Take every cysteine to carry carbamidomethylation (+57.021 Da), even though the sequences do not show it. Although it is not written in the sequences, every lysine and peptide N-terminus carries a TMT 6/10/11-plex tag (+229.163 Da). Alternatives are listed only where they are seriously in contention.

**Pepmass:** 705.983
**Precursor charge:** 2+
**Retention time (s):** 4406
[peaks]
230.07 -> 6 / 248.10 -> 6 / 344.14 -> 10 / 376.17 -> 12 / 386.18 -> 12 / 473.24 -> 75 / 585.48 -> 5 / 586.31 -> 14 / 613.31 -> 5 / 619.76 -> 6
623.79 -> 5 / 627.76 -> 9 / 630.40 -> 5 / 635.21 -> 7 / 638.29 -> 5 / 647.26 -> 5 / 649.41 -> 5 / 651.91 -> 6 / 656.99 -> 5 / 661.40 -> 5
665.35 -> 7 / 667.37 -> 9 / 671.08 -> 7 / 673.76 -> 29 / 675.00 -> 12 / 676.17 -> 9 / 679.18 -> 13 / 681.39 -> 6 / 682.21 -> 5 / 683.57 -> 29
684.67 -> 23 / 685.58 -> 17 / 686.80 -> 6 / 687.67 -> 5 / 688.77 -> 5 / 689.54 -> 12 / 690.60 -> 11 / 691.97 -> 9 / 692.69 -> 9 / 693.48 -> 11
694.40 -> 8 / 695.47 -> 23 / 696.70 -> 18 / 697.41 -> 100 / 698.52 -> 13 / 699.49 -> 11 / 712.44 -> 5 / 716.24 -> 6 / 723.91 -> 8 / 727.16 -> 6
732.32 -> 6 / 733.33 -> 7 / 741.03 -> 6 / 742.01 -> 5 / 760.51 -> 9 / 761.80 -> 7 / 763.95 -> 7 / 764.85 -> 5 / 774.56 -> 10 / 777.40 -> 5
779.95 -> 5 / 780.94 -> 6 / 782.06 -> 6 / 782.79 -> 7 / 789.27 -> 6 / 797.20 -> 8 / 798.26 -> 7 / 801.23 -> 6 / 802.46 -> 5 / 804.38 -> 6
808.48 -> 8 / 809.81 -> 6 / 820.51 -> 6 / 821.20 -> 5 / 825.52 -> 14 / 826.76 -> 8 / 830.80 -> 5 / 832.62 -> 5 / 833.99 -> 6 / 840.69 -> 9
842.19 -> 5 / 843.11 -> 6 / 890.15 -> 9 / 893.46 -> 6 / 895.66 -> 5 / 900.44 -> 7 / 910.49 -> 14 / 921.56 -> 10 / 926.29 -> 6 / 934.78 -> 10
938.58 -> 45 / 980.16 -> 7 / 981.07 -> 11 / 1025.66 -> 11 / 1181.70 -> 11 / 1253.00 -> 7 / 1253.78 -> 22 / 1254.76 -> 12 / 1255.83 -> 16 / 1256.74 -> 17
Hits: {"RVQVILPK": "99%"}
Molecular formula: C60[13C]8H121N15[15N]2O14
Backbone bonds with an ion: 6 of 7
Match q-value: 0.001
Protein match: Glia-derived nexin (SERPINE2, P07093)
Location: 288-295
Organism: Homo sapiens
Measured neutral mass: 1409.951 Da
Stretches of unproven order: V2-Q3
Peak labels: 376.17 = y1 | 473.24 = y2 | 586.31 = y3 | 1025.66 = y7 | 386.18 = b1 | 613.31 = b3 | 712.44 = b4 | 825.52 = b5 | 938.58 = b6 | 681.39 = y4-H2O | 808.48 = b5-NH3 | 921.56 = b6-NH3

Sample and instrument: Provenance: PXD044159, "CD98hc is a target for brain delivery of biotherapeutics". Source organism: Homo sapiens. Digest: trypsin. Spectra from Orbitrap Fusion, fragmentation method CID. Fragment m/z values are accurate only to about 0.5.